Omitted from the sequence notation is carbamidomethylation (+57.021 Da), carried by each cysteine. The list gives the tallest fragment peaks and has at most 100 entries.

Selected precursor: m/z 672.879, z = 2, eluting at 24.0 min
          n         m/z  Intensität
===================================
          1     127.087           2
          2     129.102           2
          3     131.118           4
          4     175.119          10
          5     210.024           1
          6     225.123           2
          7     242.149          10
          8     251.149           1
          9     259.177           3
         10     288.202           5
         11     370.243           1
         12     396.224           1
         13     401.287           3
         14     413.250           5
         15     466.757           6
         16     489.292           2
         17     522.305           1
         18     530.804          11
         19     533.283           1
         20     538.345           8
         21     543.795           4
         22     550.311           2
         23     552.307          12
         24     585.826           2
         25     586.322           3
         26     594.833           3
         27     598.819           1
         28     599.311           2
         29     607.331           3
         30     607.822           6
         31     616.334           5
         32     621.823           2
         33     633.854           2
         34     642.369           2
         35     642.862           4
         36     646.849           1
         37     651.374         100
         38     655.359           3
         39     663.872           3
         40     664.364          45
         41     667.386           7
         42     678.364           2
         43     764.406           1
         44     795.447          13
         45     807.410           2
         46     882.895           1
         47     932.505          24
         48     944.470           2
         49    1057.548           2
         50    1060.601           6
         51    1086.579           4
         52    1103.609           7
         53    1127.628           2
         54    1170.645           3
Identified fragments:
y1	175.12
b2-NH3	225.12
b2	242.15
internal HI	251.15
y2	288.20
b3-NH3	396.22
y3	401.29
b3	413.25
y7 2+	466.76
b4-NH3	533.28
y4	538.35
y8-NH3 2+	543.80
b4	550.31
y8 2+	552.31
b9 2+	585.83
y9-H2O 2+	607.33
y9-NH3 2+	607.82
y9 2+	616.33
p-H2O 2+	663.87
p-NH3 2+	664.36
y5	667.39
b5	678.36
y6	795.45
b6	807.41
y7	932.51
b7	944.47
b8	1057.55
y8-NH3	1086.58
y8	1103.61
b9	1170.65
Rank 1: IQK(carb)HQEHILR - 0.90
Modifications: carbamylation on K3
Chemical formula: C58H97N21O16
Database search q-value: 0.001
Order not fixed by the main ion series: none

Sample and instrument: The sample comes from Homo sapiens. The sample: strain: HEK293T; material: cells; genotype: FLAG-KAP1 overexpression. The proteins were cleaved with trypsin. Fragmentation: HCD; instrument: Q Exactive.